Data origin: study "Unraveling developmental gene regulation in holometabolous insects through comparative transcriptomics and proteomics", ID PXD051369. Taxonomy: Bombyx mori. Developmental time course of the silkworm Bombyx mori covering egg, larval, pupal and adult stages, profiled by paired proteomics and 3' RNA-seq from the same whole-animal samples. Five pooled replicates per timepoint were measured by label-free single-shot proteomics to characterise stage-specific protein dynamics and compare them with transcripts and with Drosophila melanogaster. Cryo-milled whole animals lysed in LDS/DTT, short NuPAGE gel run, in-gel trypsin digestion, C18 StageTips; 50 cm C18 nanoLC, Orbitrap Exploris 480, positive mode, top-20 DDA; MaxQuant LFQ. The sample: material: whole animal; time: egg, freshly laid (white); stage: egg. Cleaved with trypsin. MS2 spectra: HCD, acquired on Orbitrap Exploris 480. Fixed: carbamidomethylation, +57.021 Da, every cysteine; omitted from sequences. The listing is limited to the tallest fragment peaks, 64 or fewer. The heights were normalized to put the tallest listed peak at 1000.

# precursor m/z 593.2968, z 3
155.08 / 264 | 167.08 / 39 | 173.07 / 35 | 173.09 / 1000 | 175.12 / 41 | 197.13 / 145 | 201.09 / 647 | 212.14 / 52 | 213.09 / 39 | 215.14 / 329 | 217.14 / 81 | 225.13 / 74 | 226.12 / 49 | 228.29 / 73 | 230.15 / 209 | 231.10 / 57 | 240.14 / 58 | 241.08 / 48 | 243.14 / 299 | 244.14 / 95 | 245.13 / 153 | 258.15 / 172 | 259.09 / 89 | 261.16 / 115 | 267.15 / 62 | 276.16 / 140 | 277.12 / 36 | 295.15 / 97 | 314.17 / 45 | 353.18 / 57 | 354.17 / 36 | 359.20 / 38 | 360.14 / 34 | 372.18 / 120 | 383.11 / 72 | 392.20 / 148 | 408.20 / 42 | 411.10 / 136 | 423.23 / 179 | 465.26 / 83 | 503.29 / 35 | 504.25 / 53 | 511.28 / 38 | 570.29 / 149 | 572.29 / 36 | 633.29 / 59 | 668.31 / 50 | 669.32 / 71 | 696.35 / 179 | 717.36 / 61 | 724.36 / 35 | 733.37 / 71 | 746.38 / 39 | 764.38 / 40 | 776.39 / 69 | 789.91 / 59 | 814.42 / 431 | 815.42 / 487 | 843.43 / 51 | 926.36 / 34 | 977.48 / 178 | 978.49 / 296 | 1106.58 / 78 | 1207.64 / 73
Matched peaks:
ion	m/z
y2 +EK	276.16
y3 +F	423.23
y4 +F	570.29
y5 +F	717.36
y6 +P	814.42
y7 +Y	977.48
b2 +AE	201.09
b3 +L	314.17
y2-H2O	258.15
b7-H2O 2+	392.20
b11-H2O 2+	669.32
a2	173.09
internal-ETK	359.20
internal-EET	360.14
internal-PFFFE	668.31
Top candidate: AELEETKYPFFFEK (99%)
Elemental formula: C86H120N16O25
Precursor mass error: +4.2 ppm
From protein: glutathione transferase (GST sigma, Q5CCJ4)
Measured neutral mass: 1776.869 Da
Order taken from the database: A1-E2, E4-K7, E13-K14